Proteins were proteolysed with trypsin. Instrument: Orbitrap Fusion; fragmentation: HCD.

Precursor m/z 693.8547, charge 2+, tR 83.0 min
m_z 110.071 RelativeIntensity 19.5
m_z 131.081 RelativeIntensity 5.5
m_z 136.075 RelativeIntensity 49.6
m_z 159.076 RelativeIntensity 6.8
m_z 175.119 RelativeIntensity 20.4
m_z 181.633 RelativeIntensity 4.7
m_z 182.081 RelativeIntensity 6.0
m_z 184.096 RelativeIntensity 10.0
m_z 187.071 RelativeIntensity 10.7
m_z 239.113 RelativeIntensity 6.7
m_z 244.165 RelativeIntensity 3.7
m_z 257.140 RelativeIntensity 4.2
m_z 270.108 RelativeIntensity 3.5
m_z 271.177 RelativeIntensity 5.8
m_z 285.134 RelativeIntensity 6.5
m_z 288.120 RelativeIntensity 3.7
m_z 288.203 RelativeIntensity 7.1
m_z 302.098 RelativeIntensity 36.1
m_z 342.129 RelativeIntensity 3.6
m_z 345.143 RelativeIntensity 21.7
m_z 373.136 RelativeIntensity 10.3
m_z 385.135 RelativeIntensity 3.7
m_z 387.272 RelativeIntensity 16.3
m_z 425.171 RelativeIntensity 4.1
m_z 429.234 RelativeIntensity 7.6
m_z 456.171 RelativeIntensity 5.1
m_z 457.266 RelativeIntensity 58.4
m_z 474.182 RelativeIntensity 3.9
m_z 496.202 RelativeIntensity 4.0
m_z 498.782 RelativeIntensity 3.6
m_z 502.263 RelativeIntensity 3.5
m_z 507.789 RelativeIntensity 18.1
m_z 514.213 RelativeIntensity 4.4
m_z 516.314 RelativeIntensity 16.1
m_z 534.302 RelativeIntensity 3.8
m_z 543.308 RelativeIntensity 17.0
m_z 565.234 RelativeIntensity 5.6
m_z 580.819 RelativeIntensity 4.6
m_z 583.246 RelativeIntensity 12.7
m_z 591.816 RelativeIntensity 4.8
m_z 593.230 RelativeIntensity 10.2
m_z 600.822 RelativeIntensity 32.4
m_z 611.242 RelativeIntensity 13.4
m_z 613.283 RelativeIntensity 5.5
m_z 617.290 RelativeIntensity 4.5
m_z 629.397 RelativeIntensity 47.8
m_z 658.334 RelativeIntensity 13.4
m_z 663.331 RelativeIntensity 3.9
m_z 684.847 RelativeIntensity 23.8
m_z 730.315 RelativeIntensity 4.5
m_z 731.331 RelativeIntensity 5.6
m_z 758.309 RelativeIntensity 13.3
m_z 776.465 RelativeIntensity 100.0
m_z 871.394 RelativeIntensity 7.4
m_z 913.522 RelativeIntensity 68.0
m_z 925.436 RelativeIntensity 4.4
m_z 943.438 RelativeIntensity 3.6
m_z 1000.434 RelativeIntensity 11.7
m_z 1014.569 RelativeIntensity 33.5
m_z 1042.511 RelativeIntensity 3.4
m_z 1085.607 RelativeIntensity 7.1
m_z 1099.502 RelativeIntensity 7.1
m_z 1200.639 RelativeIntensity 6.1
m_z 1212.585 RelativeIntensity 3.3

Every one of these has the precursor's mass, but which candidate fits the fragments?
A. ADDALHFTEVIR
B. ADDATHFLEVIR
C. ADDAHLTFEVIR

B, peptide ADDATHFLEVIR. b and y ion matches: 18 for A, 25 for B and 18 for C.

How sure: near certain
Ions assigned:
776.47	y6
913.52	y7
457.27	y7++
629.40	y5
302.10	b3
1014.57	y8
600.82	y10++
684.85	prec-H2O++
175.12	y1
110.07	imm(H)
507.79	y8++
543.31	y9++
387.27	y3
516.31	y4
611.24	b6
658.33	y11++
758.31	b7
583.25	a6
1000.43	b9
187.07	b2
373.14	b4
593.23	b6-H2O
871.39	b8
1099.50	b10
288.20	y2
1085.61	y9
159.08	a2
239.11	internal-TH
285.13	internal-HF
1200.64	y10
271.18	y2-NH3
456.17	b5-H2O
591.82	y10-H2O++
730.32	a7
257.14	internal-HF-CO
474.18	b5
534.30	y9-H2O++
288.12	internal-DAT
498.78	y8-H2O++
270.11	internal-DAT-H2O
1212.59	b11